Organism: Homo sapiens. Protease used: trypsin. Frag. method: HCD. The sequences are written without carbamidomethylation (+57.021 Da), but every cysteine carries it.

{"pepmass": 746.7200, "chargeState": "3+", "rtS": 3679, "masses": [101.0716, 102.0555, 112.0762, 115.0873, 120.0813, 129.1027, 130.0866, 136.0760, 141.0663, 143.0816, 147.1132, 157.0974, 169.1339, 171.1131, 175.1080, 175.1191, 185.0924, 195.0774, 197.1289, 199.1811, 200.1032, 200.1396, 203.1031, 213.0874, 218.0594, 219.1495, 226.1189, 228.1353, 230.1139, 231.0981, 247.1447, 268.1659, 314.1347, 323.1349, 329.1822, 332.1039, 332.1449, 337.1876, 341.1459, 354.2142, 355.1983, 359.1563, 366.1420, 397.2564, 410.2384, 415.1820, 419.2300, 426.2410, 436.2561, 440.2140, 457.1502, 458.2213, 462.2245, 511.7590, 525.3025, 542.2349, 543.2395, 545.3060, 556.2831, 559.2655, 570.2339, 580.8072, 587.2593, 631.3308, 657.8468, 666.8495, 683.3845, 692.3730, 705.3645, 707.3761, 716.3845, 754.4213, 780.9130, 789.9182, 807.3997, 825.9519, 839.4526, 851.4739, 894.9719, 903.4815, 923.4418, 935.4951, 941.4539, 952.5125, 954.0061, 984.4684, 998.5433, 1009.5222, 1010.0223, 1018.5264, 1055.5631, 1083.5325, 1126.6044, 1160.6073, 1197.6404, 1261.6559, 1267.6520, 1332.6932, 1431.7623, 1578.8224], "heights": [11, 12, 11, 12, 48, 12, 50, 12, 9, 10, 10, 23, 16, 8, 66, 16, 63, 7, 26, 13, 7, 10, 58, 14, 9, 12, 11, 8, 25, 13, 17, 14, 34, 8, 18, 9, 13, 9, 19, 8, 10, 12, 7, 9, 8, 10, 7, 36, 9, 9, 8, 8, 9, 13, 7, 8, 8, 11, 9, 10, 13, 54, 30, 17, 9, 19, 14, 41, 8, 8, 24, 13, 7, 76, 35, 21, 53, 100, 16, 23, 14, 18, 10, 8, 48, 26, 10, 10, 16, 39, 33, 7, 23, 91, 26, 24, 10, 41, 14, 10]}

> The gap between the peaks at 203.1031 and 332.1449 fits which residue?
It works out to 129.0418, which fits glutamate (E) (residue mass 129.0426).

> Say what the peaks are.
* 175.1191 = y1+ +R
* 545.3060 = y4+ +LQE
* 692.3730 = y5+ +F
* 935.4951 = y7+ +KN(+0.98)
* 1160.6073 = y9+ +PQ
* 580.8072 = y9++
* 1261.6559 = y10+ +T
* 631.3308 = y10++
* 1332.6932 = y11+ +A
* 666.8495 = y11++
* 1578.8224 = y13+ +FV
* 789.9182 = y13++
* 839.4526 = y14++ +V
* 903.4815 = y15++ +Q
* 954.0061 = y16++ +T
* 1018.5264 = y17++ +E
* 203.1031 = b2+ +TT
* 332.1449 = b3+ +E
* 716.3845 = b13++
* 657.8468 = y11-H2O++
* 780.9130 = y13-H2O++
* 1009.5222 = y17-H2O++
* 1010.0223 = y17-NH3++
* 185.0924 = b2-H2O+
* 314.1347 = b3-H2O+
* 415.1820 = b4-H2O+
* 543.2395 = b5-H2O+
* 707.3761 = b13-H2O++
* 175.1080 = a2+
* 171.1131 = internal VA
* 200.1396 = internal QV-CO
* 213.0874 = internal TE-H2O
* 219.1495 = internal VF-CO
* 226.1189 = internal PQ
* 228.1353 = internal QV
* 230.1139 = internal TQ
* 231.0981 = internal TE
* 247.1447 = internal VF
* 329.1822 = internal TQV
* 341.1459 = internal ETQ-H2O
* 354.2142 = internal PQK
* 359.1563 = internal ETQ
* 419.2300 = internal FVAT
* 101.0716 = Imm-Q
* 102.0555 = Imm-E
* 120.0813 = Imm-F

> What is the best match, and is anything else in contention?
TTETQVFVATPQKN(+0.98)FLQER
Assignment confidence: high, 99%

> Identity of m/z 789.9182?
m/z 789.9182 is assigned as y13++, that is, the last 13 residues (FVATPQKNFLQER), charge 2+.

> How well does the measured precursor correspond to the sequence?
The mass error is +2.4 ppm, as the calculated m/z is 746.7182.